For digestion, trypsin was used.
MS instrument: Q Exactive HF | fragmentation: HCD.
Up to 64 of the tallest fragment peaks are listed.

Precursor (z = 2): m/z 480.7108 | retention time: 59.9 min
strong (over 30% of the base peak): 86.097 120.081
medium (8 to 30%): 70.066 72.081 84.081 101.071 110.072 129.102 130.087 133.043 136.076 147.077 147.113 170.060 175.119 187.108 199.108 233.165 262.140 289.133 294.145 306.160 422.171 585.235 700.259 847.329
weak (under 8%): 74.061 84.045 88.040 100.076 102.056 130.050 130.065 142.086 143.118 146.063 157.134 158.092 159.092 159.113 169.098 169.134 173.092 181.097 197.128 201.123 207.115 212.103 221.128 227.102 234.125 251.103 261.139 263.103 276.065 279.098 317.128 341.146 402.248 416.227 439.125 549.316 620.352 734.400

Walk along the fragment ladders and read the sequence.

Precursor m/z = 480.7108, charge = 2+, neutral mass = 959.407 Da.

y series read C-terminus first; origin at water plus a proton (19.018):
y1 147.113: +128.095 = K
y2 262.140: +115.027 = D
y3 422.171: +160.031 = C(+57.02)
y4 585.235: +163.064 = Y
y5 700.259: +115.024 = D
y6 847.329: +147.070 = F
What is left from the last y ion to MH+: 113.09 = L/I

The peptide comes out as LFDYC(+57.02)DK, calculated mass 959.406 Da. These steps cannot tell L from I.

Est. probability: 99%
Peaks accounted for: imm(L/I) 86.097; imm(F) 120.081; a2 233.165; y1 147.113; y1-H2O 129.102; imm(Y) 136.076; y5 700.259; y3 422.171; imm(K-NH3) 84.081; y4 585.235; y1-NH3 130.087; y2 262.140; imm(C(cam)) 133.043; y6 847.329; DY-CO internal 251.103; C(+57.02)D internal 276.065; DY internal 279.098; imm(D) 88.040; DYC(+57.02) internal 439.125; FD internal 263.103